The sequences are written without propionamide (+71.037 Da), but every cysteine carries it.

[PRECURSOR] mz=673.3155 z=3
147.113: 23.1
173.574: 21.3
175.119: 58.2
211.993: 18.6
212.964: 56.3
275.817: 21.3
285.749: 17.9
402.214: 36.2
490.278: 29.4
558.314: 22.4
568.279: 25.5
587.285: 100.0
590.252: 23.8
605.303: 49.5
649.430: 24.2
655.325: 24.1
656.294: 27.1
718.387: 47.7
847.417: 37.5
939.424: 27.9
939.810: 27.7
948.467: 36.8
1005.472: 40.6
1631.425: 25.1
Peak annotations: 175.119: y1+ +R | 490.278: y4+ +AFP | 605.303: y5+ +D | 718.387: y6+ +I | 847.417: y7+ +E | 948.467: y8+ +T | 568.279: b6+ | 939.424: b9+ +EQN | 402.214: y3-NH3+ | 587.285: y5-H2O+
Shortlist:
- ARGPGEEQNMTEIDAFPR (0.90)
Mods: none | Intensity explained: 55% | Bonds covered: 8 of 17 | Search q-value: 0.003 | Source protein: Caspase-6 (CASP6, Q3T0P5) | Location: 10-27

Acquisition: Sampled organism(s): Bos taurus. Experimental condition: strain: German Holstein; material: kidney cortex and medulla; medium: total mixed ration, 15% crude protein. The protease used was trypsin. Instrument: Q Exactive HF.